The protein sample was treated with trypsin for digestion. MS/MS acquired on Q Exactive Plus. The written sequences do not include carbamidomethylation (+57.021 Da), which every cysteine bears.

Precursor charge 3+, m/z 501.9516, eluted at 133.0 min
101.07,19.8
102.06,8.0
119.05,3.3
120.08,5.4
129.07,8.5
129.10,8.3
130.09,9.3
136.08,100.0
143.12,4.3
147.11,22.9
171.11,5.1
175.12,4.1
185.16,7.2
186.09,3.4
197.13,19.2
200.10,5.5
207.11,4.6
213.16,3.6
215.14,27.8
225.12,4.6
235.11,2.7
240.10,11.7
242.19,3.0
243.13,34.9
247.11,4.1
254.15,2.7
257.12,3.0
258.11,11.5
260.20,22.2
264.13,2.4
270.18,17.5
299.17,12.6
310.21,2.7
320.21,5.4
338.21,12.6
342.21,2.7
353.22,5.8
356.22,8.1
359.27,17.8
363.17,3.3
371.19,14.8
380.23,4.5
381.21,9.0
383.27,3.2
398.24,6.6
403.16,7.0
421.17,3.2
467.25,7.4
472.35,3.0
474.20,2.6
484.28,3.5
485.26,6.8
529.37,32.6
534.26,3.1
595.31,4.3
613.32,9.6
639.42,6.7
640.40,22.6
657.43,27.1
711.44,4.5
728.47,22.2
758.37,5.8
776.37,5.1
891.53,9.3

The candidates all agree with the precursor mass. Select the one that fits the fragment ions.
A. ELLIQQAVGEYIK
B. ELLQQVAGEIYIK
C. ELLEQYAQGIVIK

C (ELLEQYAQGIVIK). Looking at matched b and y ions, we get 4 for A, 5 for B and 13 for C.

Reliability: 0.99
Interpreted peaks: 136.08: Y immonium, 243.13: b2, 529.37: y5, 215.14: a2, 657.43: y6, 147.11: y1, 640.40: y6-NH3, 260.20: y2, 728.47: y7, 101.07: Q immonium, 359.27: y3, 270.18: int GIV, 371.19: int LEQ, 338.21: b3-H2O, 299.17: int QGI, 240.10: int EQ-H2O, 258.11: int EQ, 613.32: b5, 891.53: y8, 130.09: y1-NH3, 129.10: y1-H2O, 356.22: b3, 102.06: a1, 467.25: b4-H2O, 185.16: int IV-CO, 403.16: int EQY-H2O, 485.26: b4, 398.24: int QGIV, 758.37: b6-H2O, 200.10: int AQ, 171.11: int GI, 776.37: b6, 225.12: b2-H2O, 207.11: int YA-CO, 711.44: y7-NH3, 143.12: int GI-CO, 595.31: b5-H2O, 213.16: int IV, 484.28: int LLEQ, 186.09: int QG, 363.17: int QYA, 421.17: int EQY, 383.27: int GIVI, 534.26: int LEQY, 257.12: int AQG, 242.19: y2-H2O, 472.35: y4, 235.11: int YA